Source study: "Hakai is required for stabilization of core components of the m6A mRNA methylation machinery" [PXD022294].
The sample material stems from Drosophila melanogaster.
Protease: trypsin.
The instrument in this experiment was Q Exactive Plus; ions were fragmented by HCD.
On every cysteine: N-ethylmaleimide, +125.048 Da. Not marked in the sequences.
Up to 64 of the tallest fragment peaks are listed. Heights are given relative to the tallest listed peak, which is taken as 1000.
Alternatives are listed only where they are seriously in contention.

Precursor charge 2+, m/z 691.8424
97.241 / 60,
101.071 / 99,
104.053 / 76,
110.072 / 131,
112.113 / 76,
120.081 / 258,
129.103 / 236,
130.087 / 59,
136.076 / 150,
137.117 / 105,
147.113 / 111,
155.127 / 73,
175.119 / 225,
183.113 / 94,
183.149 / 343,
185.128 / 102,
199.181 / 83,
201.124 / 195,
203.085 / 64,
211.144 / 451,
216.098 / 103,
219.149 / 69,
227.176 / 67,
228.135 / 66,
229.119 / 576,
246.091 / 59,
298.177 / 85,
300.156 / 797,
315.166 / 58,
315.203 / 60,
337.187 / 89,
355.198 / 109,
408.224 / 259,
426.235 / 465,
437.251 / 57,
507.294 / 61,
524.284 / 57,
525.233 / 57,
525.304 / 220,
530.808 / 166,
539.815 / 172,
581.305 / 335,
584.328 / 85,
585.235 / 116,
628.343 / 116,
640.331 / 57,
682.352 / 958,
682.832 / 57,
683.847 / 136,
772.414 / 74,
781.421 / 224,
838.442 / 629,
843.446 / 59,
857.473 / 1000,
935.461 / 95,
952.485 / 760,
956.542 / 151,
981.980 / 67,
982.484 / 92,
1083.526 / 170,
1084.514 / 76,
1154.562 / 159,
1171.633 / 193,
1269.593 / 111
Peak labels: 175.12 -> y1 +R, 437.25 -> y3 +YV, 524.28 -> y4 +S, 581.31 -> y5 +G, 682.35 -> y6 +T, 781.42 -> y7 +V, 838.44 -> y8 +G, 952.49 -> y9 +N, 1083.53 -> y10 +M, 1154.56 -> y11 +A, 1269.59 -> y12 +D, 229.12 -> b2 +ID, 300.16 -> b3 +A, 935.46 -> y9-NH3, 585.24 -> b6-NH3, 201.12 -> a2, 682.83 -> precursor-H2O++, 203.09 -> internal AM, 246.09 -> internal MN, 315.17 -> internal GVTG, 104.05 -> immonium M, 136.08 -> immonium Y
Leading candidate: IDAMNGVTGSYVR
ID confidence: high
Modified residues: none
Elemental formula: C58H95N17O20S
Calculated monoisotopic mass: 1381.6660 Da
Mass error: +3.1 ppm
Bond coverage: 11 of 12
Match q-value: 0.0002